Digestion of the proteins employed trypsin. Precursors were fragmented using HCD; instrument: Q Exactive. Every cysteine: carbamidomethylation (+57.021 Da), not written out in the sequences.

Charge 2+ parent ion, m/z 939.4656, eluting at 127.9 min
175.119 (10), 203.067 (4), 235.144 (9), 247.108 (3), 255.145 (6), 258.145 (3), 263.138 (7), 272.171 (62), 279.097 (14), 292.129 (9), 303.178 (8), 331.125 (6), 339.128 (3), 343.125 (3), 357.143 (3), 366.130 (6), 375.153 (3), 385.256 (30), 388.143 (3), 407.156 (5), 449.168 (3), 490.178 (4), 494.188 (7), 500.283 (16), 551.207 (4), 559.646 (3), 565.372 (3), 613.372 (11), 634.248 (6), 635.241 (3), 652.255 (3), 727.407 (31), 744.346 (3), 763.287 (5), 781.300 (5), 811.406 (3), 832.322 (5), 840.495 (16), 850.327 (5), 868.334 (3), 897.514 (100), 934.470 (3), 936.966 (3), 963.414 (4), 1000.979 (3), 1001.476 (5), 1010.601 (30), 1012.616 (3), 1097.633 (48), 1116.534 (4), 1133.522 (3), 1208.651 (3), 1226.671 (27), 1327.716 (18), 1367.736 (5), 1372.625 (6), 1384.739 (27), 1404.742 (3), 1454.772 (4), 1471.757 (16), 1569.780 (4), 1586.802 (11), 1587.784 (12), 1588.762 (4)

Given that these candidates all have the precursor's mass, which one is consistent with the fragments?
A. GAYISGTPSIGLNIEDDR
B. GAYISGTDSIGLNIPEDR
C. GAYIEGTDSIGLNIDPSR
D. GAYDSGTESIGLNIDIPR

D.

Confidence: 99%
Annotated peaks:
mz,ion
175.12,y1
203.07,int(DS)
255.15,y2-NH3
258.15,int(SIG)
272.17,y2
279.10,int(YD)
292.13,b3
366.13,int(YDS)
375.15,int(SGTE)
385.26,y3
407.16,b4
494.19,b5
500.28,y4
551.21,b6
613.37,y5
634.25,b7-H2O
652.26,b7
727.41,y6
763.29,b8-H2O
781.30,b8
840.50,y7
850.33,b9-H2O
868.33,b9
897.51,y8
963.41,b10-H2O
1010.60,y9
1097.63,y10
1133.52,b12-H2O
1208.65,y11-H2O
1226.67,y11
1327.72,y12
1384.74,y13
1471.76,y14
1569.78,y15-NH3
1586.80,y15
1588.76,b16-H2O